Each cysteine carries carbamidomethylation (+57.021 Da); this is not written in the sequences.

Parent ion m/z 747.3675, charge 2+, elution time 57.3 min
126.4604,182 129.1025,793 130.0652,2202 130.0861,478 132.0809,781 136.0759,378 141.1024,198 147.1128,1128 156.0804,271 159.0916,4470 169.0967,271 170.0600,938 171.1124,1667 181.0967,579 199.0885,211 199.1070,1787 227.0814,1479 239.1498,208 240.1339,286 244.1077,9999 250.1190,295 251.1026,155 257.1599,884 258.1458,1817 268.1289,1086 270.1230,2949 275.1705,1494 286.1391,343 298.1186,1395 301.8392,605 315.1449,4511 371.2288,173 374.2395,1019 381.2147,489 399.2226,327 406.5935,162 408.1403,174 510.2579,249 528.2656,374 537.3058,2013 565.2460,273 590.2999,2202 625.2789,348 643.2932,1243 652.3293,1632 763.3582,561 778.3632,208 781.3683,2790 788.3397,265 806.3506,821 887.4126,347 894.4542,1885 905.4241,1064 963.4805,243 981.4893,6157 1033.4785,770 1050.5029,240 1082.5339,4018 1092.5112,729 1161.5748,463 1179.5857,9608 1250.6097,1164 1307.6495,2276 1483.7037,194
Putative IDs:
- WGAPTSLEDYVQK | near certain
PTMs: none; Molecular formula: C68H100N16O22; Bond coverage: 12 of 12; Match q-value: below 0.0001; Protein: Exo-1,4-beta-D-glucosaminidase (SMACR_05835, A0A8S8ZJT7); Organism: Sordaria macrospora; Precursor neutral mass: 1492.720 Da
Identified fragments: 129.1025 y1-H2O; 130.0861 y1-NH3; 136.0759 immonium Y; 141.1024 int AP-CO; 147.1128 y1; 159.0916 immonium W; 169.0967 int AP; 171.1124 int PT-CO; 181.0967 int PT-H2O; 199.1070 int PT; 244.1077 b2; 257.1599 y2-H2O; 258.1458 y2-NH3; 268.1289 int PTS-H2O; 275.1705 y2; 286.1391 int PTS; 315.1449 b3; 374.2395 y3; 399.2226 int PTSL; 408.1403 int EDY; 528.2656 int PTSLE; 537.3058 y4; 590.2999 y10++; 643.2932 int PTSLED; 652.3293 y5; 763.3582 y6-H2O; 781.3683 y6; 894.4542 y7; 963.4805 y8-H2O; 981.4893 y8; 1082.5339 y9; 1161.5748 y10-H2O; 1179.5857 y10; 1307.6495 y12

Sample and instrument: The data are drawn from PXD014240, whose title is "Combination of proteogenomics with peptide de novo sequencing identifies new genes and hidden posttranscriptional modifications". Organism: Sordaria macrospora. The sample: strain: R19027 (wild type); genotype: wild type; genome: PRJNA391581; material: mycelium; time: 7 days; medium: BMM liquid medium; method: trypsin digestion, pH 8. The enzyme used for digestion was trypsin.